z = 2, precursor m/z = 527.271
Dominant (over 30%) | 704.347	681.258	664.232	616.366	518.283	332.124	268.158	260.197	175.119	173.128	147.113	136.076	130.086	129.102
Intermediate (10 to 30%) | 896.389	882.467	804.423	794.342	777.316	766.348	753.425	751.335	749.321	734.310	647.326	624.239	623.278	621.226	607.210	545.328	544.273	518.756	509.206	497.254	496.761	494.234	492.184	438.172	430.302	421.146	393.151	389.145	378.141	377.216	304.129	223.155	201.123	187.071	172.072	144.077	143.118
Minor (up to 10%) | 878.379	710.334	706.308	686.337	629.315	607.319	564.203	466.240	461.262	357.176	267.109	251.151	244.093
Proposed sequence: [+43.0058]-QEHADGLLK
Confidence in the match: very high
Mods: carbamylation on the N-terminus | Explained intensity: 50% | Bonds covered: 8 of 8 | Protein: Probable ATP-dependent RNA helicase DDX46 (DDX46, Q7L014) | Position in protein: 629-637 | Organism: Homo sapiens | Order not fixed by the main ion series: none
Fragment annotation:
147.113,y1
129.102,y1-H2O
130.086,y1-NH3
681.258,b6
616.366,y6
664.232,b6-NH3
260.197,y2
332.124,b6-H2O++
377.216,y7++
172.072,b1
753.425,y7
794.342,b7
430.302,y4
518.756,precursor-NH3++
777.316,b7-NH3
421.146,b3-NH3
187.071,internal AD
766.348,a7
144.077,a1
492.184,b4-NH3
545.328,y5
882.467,y8
438.172,b3
607.210,b5-NH3
509.206,b4
624.239,b5
244.093,internal ADG
357.176,internal ADGL
267.109,internal EH

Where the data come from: organism=Homo sapiens. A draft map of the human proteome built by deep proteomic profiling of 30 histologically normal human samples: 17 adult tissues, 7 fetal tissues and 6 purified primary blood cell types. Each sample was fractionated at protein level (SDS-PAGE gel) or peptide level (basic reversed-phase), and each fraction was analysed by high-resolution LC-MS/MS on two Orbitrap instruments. Sample details: clinical group: histologically normal; time: adult; material: CD4+ T cells; extract: basic reversed-phase peptide fractionation; method: basic reversed-phase fractionation, LTQ Orbitrap Elite; fraction: 24. Peptides were produced with trypsin as the protease. Precursors were fragmented using HCD.